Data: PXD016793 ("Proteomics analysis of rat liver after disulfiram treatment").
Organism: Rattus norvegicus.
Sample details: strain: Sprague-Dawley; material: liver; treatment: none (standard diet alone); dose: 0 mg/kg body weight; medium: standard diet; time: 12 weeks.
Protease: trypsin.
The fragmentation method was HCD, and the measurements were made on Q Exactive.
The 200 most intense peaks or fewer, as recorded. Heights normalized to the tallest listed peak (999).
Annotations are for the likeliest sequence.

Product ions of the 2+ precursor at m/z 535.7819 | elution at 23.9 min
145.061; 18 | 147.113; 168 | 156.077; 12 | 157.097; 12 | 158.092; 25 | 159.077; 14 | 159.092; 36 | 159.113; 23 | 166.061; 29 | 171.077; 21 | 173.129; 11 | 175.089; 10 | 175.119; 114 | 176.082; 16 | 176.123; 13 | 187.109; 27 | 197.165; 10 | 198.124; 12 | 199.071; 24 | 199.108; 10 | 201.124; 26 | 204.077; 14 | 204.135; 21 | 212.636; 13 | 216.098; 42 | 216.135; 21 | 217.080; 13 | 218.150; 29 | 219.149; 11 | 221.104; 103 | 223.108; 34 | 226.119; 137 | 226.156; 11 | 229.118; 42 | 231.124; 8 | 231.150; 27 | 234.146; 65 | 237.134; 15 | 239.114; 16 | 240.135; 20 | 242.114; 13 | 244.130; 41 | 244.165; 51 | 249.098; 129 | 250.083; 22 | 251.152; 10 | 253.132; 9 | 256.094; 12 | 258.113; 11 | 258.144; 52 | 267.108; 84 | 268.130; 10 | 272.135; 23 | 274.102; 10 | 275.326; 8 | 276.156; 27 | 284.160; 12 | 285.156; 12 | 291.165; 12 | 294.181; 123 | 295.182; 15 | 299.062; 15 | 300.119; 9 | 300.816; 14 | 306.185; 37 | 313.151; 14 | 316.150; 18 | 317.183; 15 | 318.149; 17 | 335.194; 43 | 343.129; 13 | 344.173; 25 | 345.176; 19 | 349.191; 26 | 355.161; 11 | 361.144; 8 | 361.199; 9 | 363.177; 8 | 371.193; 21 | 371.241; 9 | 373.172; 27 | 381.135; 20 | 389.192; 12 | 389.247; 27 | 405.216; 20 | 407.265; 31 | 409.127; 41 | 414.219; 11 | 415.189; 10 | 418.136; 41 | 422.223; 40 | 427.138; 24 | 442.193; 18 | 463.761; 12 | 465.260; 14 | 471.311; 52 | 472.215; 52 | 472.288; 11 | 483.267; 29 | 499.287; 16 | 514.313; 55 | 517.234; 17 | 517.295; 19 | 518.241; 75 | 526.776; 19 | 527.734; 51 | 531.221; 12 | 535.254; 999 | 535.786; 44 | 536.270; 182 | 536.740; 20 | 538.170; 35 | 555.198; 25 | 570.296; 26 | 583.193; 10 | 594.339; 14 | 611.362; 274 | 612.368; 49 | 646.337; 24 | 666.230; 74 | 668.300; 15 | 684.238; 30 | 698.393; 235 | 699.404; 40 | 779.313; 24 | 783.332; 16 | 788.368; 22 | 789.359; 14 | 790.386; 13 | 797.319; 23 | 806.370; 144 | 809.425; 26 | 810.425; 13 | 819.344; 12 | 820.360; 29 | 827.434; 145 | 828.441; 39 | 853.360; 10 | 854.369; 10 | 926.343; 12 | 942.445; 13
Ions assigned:
- 147.11: y1 +K
- 514.31: y4 +PNR
- 611.36: y5 +P
- 306.19: y5 2+
- 698.39: y6 +S
- 827.43: y7 +E
- 414.22: y7 2+
- 463.76: y8 2+ +V
- 145.06: b2 +GS
- 244.13: b3 +V
- 373.17: b4 +E
- 594.34: y5-NH3
- 809.43: y7-H2O
- 405.22: y7-H2O 2+
- 226.12: b3-H2O
- 355.16: b4-H2O
- 442.19: b5-H2O
- 216.14: a3
- 345.18: a4
- 526.78: parent-H2O 2+
- 535.79: parent 2+
- 316.15: int(SVE)
- 612.37: y5 isotope
- 810.43: y7-H2O isotope
- 828.44: y7 isotope
Shortlist:
1. GSVESPPNRK, 99%
Mods: none; Molecular formula: C44H75N15O16; Error: -2.2 ppm; Share of listed intensity explained: 26%; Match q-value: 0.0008; Protein: Selenocysteine lyase (Scly, Q68FT9); Position in protein: 10-19; Precursor neutral mass: 1069.549 Da
Probable co-eluting peptide: EHC[+57.0215]EQLEK (2+), giving b2 267.11, y2 276.16, b3 427.14, y4 517.30, y5 646.34, b5 684.24, b6 797.32, y6 806.37